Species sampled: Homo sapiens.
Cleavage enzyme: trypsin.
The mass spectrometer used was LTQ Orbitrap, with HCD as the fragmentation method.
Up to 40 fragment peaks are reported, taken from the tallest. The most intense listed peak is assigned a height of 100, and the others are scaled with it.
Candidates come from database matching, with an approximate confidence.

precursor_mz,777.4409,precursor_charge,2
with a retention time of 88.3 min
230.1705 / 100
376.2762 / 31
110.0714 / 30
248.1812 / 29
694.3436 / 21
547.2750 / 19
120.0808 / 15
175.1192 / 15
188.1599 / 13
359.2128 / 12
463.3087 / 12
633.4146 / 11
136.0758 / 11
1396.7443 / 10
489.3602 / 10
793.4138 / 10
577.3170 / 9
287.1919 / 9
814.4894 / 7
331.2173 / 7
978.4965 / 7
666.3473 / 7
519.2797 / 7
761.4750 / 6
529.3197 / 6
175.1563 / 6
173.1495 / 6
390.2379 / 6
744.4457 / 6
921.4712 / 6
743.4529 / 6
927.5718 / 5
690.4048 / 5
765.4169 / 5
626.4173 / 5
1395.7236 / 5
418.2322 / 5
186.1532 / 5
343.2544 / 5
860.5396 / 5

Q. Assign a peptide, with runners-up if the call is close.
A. {"[+229.1629]-GMEFVQGLSK[+229.1629]": "99%"}

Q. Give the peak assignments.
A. immonium F = 120.0808; intact tag = 230.1705; b1 = 287.1919; y1 = 376.2762; a2 = 390.2379; b2 = 418.2322; y2 = 463.3087; a3 = 519.2797; b3 = 547.2750; y4 = 633.4146; a4 = 666.3473; b4 = 694.3436; y5-NH3 = 744.4457; y5 = 761.4750; a5 = 765.4169; b5 = 793.4138; y6 = 860.5396; b6 = 921.4712; b7 = 978.4965

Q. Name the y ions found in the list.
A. y1, y2, y4, y5 and y6.

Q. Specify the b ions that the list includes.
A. b1, b2, b3, b4, b5, b6 and b7.